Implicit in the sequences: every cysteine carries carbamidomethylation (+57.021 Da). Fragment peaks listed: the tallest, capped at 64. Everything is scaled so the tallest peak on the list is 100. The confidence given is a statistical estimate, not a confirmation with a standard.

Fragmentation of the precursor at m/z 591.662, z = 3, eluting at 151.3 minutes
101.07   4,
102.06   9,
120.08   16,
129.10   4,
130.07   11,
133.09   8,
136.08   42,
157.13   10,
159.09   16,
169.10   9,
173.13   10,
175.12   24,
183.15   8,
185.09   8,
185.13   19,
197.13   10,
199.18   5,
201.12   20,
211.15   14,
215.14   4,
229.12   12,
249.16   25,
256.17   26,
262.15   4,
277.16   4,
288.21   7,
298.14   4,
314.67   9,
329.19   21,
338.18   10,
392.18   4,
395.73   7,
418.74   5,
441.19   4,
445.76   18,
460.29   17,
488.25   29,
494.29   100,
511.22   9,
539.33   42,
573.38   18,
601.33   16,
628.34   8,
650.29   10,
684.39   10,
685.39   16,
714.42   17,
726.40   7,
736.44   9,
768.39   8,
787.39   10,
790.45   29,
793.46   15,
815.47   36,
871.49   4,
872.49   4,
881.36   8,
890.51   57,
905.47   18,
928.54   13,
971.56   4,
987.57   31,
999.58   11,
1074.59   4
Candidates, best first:
#1 VEGTLQASPPGYLTALR, probability 99%
Modified residues: none; Intensity explained: 50%; Protein: Ectonucleoside triphosphate diphosphohydrolase 6 (ENTPD6, O75354); Position in protein: 265-281; Protein's organism: Homo sapiens; Measured neutral mass: 1771.964 Da
Peak identities: 101.07: imm. Q | 102.06: imm. E | 136.08: imm. Y | 157.13: int(AL-28) | 175.12: y1 | 185.09: int(SP) | 185.13: int(AL) | 197.13: int(TL-18) | 201.12: a2 | 215.14: int(TL) | 229.12: b2 | 249.16: int(YL-28) | 277.16: int(YL) | 288.21: y2 | 445.76: y8^2 | 460.29: y4 | 494.29: y9^2 | 573.38: y5 | 628.34: b6 | 736.44: y6 | 768.39: b8-18 | 793.46: y7 | 890.51: y8 | 987.57: y9 | 1074.59: y10

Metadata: Organism: Homo sapiens. Conditions of this sample: method: Q Exactive, LC-MS/MS. Proteins were proteolysed with trypsin. Fragmentation technique: HCD.